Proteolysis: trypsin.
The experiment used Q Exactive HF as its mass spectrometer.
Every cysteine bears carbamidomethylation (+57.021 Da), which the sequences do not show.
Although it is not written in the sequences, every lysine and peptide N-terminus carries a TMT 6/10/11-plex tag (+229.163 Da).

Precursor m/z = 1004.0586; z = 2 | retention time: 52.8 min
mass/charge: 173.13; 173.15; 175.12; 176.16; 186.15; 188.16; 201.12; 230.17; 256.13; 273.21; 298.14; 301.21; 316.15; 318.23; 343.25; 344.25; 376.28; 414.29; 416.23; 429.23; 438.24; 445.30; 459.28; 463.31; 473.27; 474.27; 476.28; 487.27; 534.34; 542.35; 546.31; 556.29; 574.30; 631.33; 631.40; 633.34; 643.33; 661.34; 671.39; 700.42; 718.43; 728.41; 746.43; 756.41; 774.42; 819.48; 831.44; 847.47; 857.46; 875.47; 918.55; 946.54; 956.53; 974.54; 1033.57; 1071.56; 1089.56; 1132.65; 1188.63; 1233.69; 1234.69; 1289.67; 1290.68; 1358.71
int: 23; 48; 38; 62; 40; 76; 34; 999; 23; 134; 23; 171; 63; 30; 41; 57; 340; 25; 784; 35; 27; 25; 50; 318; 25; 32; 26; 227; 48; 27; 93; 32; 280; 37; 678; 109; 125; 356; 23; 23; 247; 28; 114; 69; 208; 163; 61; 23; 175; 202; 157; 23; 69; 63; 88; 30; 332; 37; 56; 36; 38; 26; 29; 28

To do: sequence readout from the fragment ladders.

The precursor at m/z 1004.0586 with charge 2+ has a neutral mass of 2006.103 Da.

In the y series, reading runs from the C-terminus and begins at water plus a proton (19.018):
y1 376.28: +357.26 = K(+229.16)
y2 463.31: +87.03 = S
y3 534.34: +71.03 = A
y4 631.40: +97.06 = P
y5 718.43: +87.03 = S
y6 819.48: +101.05 = T
y7 918.55: +99.07 = V
y8 1033.57: +115.02 = D
y9 1132.65: +99.08 = V
y10 1233.69: +101.04 = T
Gap between the last y ion and the whole peptide (MH+): 773.42 = a gap, not read here

Beginning at a proton (1.007), read the b ions from the N-terminus:
b1 301.21: +300.20 = A with the terminal +229.16
b2 416.23: +115.02 = D
b3 487.27: +71.04 = A
b4 574.30: +87.03 = S
b5 661.34: +87.04 = S
b6 774.42: +113.08 = L/I
b7 875.47: +101.05 = T
b8 974.54: +99.07 = V
b9 1089.56: +115.02 = D
b10 1188.63: +99.07 = V
b11 1289.67: +101.04 = T

Peptide matched to the spectrum: ADASSLTVDVTSPASK, computed mass 2006.094 Da. The masses do not tell L from I, so that choice is not read from the ladders.

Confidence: firm, 99%
Labelled peaks: 173.13 (int SL-CO), 201.12 (int SL), 230.17 (tag ion), 256.13 (int SPA), 273.21 (a1), 298.14 (int TVD-H2O), 301.21 (b1), 316.15 (int TVD), 376.28 (y1), 416.23 (b2), 429.23 (int LTVD), 445.30 (y2-H2O), 459.28 (a3), 463.31 (y2), 487.27 (b3), 534.34 (y3), 546.31 (a4), 556.29 (b4-H2O), 574.30 (b4), 631.40 (y4), 633.34 (a5), 643.33 (b5-H2O), 661.34 (b5), 700.42 (y5-H2O), 718.43 (y5), 746.43 (a6), 756.41 (b6-H2O), 774.42 (b6), 819.48 (y6), 847.47 (a7), 857.46 (b7-H2O), 875.47 (b7), 918.55 (y7), 946.54 (a8), 956.53 (b8-H2O), 974.54 (b8), 1033.57 (y8), 1071.56 (b9-H2O), 1089.56 (b9), 1132.65 (y9), 1188.63 (b10), 1233.69 (y10), 1234.69 (y10 M+1), 1289.67 (b11), 1290.68 (b11 M+1), 1358.71 (b12-H2O)